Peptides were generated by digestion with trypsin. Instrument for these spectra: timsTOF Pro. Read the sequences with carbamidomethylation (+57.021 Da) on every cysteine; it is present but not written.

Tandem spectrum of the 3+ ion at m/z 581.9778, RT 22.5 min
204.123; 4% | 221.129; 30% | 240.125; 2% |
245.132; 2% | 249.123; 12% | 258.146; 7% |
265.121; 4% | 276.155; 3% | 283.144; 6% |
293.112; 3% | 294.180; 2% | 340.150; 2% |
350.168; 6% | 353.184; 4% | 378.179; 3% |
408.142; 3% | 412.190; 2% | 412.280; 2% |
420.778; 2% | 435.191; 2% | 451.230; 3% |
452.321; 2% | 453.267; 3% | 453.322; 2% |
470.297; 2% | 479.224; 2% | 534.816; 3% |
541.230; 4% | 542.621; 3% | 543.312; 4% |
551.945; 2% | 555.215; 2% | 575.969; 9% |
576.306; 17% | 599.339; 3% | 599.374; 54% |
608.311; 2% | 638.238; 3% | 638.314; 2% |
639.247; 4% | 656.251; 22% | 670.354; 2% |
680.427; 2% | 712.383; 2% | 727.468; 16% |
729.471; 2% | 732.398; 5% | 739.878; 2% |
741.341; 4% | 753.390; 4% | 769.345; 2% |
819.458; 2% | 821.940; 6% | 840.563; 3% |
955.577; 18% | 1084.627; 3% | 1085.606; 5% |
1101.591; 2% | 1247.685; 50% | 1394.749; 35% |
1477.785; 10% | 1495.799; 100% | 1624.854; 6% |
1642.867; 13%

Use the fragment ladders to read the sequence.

Given a precursor m/z of 581.9778 and a charge of 3+, the neutral mass equals 1742.912 Da.

Stepping through the y ions from the C-terminus, beginning from water plus a proton (19.018):
y2 276.155: +257.137 = a mass that would fit E + K, or R + T
y 599.374: +323.219 = an unresolved gap
y 727.468: +128.094 = K
y 840.563: +113.095 = L/I
y 955.577: +115.014 = D
y 1084.627: +129.050 = E
y 1247.685: +163.058 = Y
y 1394.749: +147.064 = F
y 1495.799: +101.050 = T
y 1642.867: +147.068 = F
Interval from the last y ion to the full peptide (MH+): 101.05 = T

b ions in order from the N-terminus, measured from a proton (1.007):
b2 249.123: +248.116 = a mass that would fit F + T
b3 350.168: +101.045 = T

Partial sequence: TFTFYEDLK[323.219][257.137]. Each L may be isoleucine.

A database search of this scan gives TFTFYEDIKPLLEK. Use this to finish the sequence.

PLL weighs 323.221, for the gap of 323.219.
EK weighs 257.138, for the gap of 257.137.
Peptide mass: 1742.913 Da (calculated).

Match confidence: 99%
Peak identities: 221.129 (a2), 249.123 (b2), 258.146 (y2-H2O), 276.155 (y2), 293.112 (int(YE)), 350.168 (b3), 408.142 (int(YED)), 420.778 (y7++), 452.321 (int(IKPL)), 453.267 (int(PLLE)), 479.224 (b4-H2O), 541.230 (int(TFYE)), 575.969 (precursor-H2O+++), 576.306 (precursor-NH3+++), 599.374 (y5), 727.468 (y6), 821.940 (y13++), 840.563 (y7), 955.577 (y8), 1084.627 (y9), 1247.685 (y10), 1394.749 (y11), 1477.785 (y12-H2O), 1495.799 (y12), 1624.854 (y13-H2O), 1642.867 (y13)